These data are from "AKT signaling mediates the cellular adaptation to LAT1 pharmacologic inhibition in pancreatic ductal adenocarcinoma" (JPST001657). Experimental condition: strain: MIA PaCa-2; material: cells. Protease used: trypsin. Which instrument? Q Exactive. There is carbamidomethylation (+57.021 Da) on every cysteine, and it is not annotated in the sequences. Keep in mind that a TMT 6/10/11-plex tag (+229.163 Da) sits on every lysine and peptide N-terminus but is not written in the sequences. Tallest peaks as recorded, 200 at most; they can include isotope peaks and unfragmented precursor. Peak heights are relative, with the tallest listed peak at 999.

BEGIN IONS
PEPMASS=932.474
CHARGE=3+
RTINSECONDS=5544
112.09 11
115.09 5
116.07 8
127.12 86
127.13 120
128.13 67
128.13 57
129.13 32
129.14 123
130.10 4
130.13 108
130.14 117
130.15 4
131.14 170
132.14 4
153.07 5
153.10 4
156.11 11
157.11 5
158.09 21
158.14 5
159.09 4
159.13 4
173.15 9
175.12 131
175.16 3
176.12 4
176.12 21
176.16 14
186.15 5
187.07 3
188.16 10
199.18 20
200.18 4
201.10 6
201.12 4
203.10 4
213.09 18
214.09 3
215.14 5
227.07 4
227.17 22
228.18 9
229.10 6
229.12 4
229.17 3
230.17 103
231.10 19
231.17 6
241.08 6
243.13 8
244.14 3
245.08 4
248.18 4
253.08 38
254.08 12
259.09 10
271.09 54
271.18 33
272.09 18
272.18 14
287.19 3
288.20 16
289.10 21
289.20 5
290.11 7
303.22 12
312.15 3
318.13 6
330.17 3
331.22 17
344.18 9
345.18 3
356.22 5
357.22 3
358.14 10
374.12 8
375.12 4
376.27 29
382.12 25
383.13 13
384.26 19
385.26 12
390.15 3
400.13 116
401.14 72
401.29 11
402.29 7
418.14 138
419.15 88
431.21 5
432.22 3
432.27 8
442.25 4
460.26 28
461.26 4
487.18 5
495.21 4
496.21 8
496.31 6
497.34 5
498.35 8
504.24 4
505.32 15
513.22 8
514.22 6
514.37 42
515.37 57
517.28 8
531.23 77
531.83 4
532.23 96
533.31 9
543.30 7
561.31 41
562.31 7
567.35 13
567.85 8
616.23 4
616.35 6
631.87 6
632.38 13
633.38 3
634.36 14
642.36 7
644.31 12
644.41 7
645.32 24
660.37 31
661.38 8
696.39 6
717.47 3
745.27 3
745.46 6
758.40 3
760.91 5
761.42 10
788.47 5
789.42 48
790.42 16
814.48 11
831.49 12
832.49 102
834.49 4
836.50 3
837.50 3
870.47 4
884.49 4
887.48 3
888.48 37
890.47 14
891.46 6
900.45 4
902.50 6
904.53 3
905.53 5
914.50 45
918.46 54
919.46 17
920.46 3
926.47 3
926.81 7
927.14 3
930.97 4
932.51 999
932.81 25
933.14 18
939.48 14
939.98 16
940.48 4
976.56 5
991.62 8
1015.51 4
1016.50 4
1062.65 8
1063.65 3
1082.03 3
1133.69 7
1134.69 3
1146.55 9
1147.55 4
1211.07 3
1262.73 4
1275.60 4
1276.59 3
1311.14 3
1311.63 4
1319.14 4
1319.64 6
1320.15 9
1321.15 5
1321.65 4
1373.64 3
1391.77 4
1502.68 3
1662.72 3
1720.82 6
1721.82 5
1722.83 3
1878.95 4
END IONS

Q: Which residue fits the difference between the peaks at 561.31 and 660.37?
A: It works out to 99.06, which fits valine (V) (residue mass 99.07).

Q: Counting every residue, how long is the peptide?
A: Length: 18 residues.

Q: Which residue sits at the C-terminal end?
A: Lysine, symbol K.

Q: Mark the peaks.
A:
* 376.27 = y1
* 505.32 = y2
* 634.36 = y3
* 991.62 = y4
* 496.31 = y4++
* 1062.65 = y5
* 531.83 = y5++
* 1133.69 = y6
* 567.35 = y6++
* 1262.73 = y7
* 631.87 = y7++
* 1391.77 = y8
* 696.39 = y8++
* 760.91 = y9++
* 939.48 = y12++
* 331.22 = b1
* 460.26 = b2
* 561.31 = b3
* 660.37 = b4
* 789.42 = b5
* 918.46 = b6
* 1015.51 = b7
* 1146.55 = b8
* 1275.60 = b9
* 1662.72 = b12
* 616.35 = y3-H2O
* 442.25 = b2-H2O
* 543.30 = b3-H2O
* 642.36 = b4-H2O
* 900.45 = b6-H2O
* 303.22 = a1
* 432.27 = a2
* 533.31 = a3
* 632.38 = a4
* 761.42 = a5
* 890.47 = a6
* 926.47 = precursor-H2O+++
* 312.15 = internal-ETV-H2O
* 330.17 = internal-ETV
* 358.14 = internal-EPM
* 487.18 = internal-EEPM
* 616.23 = internal-PMEEE
* 745.27 = internal-PMEEEE
* 230.17 = whole tag
* 127.12 = tag reporter
* 127.13 = tag reporter
* 128.13 = tag reporter
* 128.13 = tag reporter
* 129.13 = tag reporter
* 129.14 = tag reporter
* 130.13 = tag reporter
* 130.14 = tag reporter
* 130.15 = tag reporter
* 131.14 = tag reporter
* 132.14 = tag reporter iso1
* 231.17 = whole tag iso1
* 461.26 = b2 iso1
* 562.31 = b3 iso1
* 567.85 = y6++ iso1
* 633.38 = a4 iso1
* 661.38 = b4 iso1
* 790.42 = b5 iso1
* 891.46 = a6 iso1
* 919.46 = b6 iso1
* 920.46 = b6 iso2
* 926.81 = precursor-H2O+++ iso1
* 927.14 = precursor-H2O+++ iso2
* 939.98 = y12++ iso1
* 940.48 = y12++ iso2
* 1063.65 = y5 iso1
* 1147.55 = b8 iso1
* 1276.59 = b9 iso1

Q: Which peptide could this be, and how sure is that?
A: TETVEEPMEEEEAAKEEK
Match probability: 99%

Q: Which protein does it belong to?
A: Endoplasmin (HSP90B1, P14625), residues 286 to 303.